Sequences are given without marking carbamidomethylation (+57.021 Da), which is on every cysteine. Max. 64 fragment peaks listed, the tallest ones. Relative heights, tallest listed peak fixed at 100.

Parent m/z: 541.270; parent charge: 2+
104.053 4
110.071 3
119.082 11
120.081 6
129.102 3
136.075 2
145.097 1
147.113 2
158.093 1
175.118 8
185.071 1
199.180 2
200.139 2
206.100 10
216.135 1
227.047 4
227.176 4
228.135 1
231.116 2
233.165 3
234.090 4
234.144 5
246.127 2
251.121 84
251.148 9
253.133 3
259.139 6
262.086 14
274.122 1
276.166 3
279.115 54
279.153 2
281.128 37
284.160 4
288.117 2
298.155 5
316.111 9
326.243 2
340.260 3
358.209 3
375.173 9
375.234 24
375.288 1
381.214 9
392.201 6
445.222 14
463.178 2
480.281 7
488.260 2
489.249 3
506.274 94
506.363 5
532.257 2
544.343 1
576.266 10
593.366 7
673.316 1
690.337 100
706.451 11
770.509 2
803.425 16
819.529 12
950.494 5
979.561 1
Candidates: none found

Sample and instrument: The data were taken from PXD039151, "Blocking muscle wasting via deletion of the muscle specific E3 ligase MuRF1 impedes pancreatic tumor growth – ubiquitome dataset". Organism: Mus musculus. The sample: material: tibialis anterior muscle (pooled); extract: diGly (K-ε-GG) ubiquitin remnant peptide enrichment. Proteins were digested with trypsin. Instrument: Orbitrap Fusion Lumos (fragmentation by HCD).